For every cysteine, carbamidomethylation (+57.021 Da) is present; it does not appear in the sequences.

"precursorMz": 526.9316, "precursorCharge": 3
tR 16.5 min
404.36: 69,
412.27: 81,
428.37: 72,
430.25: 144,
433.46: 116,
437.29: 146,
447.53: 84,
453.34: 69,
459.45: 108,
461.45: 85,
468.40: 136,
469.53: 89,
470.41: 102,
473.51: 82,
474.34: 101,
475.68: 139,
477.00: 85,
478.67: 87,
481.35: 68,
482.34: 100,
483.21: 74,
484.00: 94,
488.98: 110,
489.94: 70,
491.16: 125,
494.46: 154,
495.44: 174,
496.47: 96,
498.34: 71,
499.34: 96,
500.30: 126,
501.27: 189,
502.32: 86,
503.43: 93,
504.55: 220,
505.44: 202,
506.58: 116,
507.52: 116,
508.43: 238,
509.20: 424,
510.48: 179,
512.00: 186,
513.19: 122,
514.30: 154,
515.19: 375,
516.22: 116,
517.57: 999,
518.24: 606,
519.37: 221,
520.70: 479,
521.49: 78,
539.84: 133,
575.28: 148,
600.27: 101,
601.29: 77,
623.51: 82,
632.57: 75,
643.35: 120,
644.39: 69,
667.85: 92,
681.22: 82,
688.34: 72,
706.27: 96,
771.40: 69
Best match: SGHVHSTPFQAGTPR (90%)
Mass error: +2.0 ppm | Observed mass: 1577.773 Da | Cleavage: one end was not made by the enzyme
Peak identities: {"y4": 430.25, "y5": 501.27, "y8²⁺": 437.29, "b5": 518.24, "b7": 706.27, "b9²⁺": 475.68, "b10²⁺": 539.84, "b11²⁺": 575.28, "b7-H2O": 688.34, "y5 isotope": 502.32, "b5 isotope": 519.37}

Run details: Sample details: run type: standard; material: synthetic tryptic peptide pool. Run on Orbitrap Fusion ETD, fragmented with CID. Fragment tolerance: 0.5 m/z. Material: synthetic peptides.